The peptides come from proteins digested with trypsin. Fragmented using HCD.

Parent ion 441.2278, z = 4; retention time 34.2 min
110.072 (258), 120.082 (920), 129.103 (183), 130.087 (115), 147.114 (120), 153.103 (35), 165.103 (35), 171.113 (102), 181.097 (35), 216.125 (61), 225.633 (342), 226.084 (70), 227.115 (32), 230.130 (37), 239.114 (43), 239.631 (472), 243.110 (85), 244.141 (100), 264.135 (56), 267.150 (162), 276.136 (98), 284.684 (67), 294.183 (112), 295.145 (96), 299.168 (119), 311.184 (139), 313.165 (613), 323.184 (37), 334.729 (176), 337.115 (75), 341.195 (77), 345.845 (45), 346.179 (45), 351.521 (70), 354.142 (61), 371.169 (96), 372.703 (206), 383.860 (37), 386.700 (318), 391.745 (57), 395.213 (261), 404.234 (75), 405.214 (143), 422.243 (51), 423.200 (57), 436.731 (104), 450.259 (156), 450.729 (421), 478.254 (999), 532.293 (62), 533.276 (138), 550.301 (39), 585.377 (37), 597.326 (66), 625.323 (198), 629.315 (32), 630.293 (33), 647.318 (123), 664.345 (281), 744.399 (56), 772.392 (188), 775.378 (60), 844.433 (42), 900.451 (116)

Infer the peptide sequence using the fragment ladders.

With m/z 441.2278 and charge 4+, the precursor has a neutral mass of 1760.882 Da.

The y ions, taken from the C-terminus, build up from water plus a proton (19.018):
y1 147.114: +128.096 = K
y2 294.183: +147.069 = F
y3 422.243: +128.060 = Q
y4 550.301: +128.058 = Q
y5 664.345: +114.044 = N
Between the last y ion and the whole peptide (MH+): 1097.54 = a gap of unknown composition

b ladder (N-terminus first), start = proton (1.007):
b2 244.141: +243.134 = a mass that would fit D + K, or R + S
b3 341.195: +97.054 = P
b4 478.254: +137.059 = H
b5 625.323: +147.069 = F
b6 772.392: +147.069 = F
b7 900.451: +128.059 = Q

From b 900.451, y 664.345 and the neutral mass: 198.10 = a mass that would fit P + T

These singly charged ions give only part of the sequence: {243.134}PHFFQ{198.10}NQQFK.

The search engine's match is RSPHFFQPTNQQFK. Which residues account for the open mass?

- RS: calculated 243.133, observed 243.134
- PT: calculated 198.100, observed 198.10
Its calculated mass is 1760.875 Da, and the precursor gives 1760.882.

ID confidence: 0.99
Peak identities: 147.114 (y1); 294.183 (y2); 422.243 (y3); 550.301 (y4); 664.345 (y5); 244.141 (b2); 341.195 (b3); 478.254 (b4); 239.631 (b4^2); 625.323 (b5); 313.165 (b5^2); 772.392 (b6); 386.700 (b6^2); 900.451 (b7); 450.729 (b7^2); 129.103 (y1-H2O); 130.087 (y1-NH3); 404.234 (y3-H2O); 405.214 (y3-NH3); 532.293 (y4-H2O); 533.276 (y4-NH3); 647.318 (y5-NH3); 844.433 (y7-H2O); 227.115 (b2-NH3); 323.184 (b3-H2O); 450.259 (a4); 597.326 (a5); 744.399 (a6); 243.110 (NQ internal); 267.150 (FF-CO internal); 276.136 (FQ internal); 295.145 (FF internal); 371.169 (NQQ internal); 110.072 (immonium H); 120.082 (immonium F)